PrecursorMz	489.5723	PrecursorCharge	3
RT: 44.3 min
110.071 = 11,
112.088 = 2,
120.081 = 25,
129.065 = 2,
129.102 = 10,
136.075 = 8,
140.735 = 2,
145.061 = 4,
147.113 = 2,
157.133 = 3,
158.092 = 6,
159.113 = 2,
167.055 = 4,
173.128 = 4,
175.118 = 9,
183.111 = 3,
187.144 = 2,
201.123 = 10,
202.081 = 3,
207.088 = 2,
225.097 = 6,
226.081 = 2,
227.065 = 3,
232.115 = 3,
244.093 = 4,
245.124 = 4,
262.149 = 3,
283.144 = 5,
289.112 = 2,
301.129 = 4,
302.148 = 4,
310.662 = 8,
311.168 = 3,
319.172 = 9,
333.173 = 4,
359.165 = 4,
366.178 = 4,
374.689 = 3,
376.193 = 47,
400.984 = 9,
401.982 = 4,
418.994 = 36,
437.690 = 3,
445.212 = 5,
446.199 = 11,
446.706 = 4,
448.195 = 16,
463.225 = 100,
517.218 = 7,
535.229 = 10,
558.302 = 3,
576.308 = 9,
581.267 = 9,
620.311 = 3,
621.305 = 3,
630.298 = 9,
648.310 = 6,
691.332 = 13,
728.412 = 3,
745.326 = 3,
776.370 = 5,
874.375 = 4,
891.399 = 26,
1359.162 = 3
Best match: FYHSIQDLSGGSR [very strong]
Molecular formula: C64H95N19O21; Error: +0.1 ppm; Intensity explained: 76%; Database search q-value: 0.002; Protein: Serine/threonine-protein kinase A-Raf (Araf, P04627); Taxon: Mus musculus; Measured neutral mass: 1465.695 Da
Peak annotations:
175.12 → y1+
262.15 → y2+
319.17 → y3+
376.19 → y4+
463.23 → y5+
232.12 → y5++
576.31 → y6+
691.33 → y7+
448.20 → b3+
535.23 → b4+
648.31 → b5+
776.37 → b6+
891.40 → b7+
446.20 → b7++
158.09 → y1-NH3+
245.12 → y2-NH3+
302.15 → y3-NH3+
359.17 → y4-NH3+
445.21 → y5-H2O+
558.30 → y6-H2O+
517.22 → b4-H2O+
630.30 → b5-H2O+
874.38 → b7-NH3+
437.69 → b7-NH3++
283.14 → a2+
145.06 → int SG
173.13 → int SI-CO
183.11 → int SI-H2O
201.12 → int SI
202.08 → int SGG
207.09 → int HS-H2O
225.10 → int HS
244.09 → int QD
289.11 → int SGGS
301.13 → int YH
110.07 → imm H
112.09 → imm R-NH3
120.08 → imm F
136.08 → imm Y

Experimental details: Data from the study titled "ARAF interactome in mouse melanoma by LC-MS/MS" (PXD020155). Organism(s): Mus musculus. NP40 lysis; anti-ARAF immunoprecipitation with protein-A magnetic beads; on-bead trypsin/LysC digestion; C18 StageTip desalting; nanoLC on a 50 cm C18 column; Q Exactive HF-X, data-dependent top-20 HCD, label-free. Sample conditions: strain: NRAS-mutated mouse melanoma cells; material: cultured melanoma cells; medium: HAM F-12 with 10% fetal bovine serum; extract: anti-ARAF immunoprecipitation, on-bead tryptic digest. Protease for the digest: trypsin. The instrument in this experiment was Q Exactive HF-X; ions were fragmented by HCD.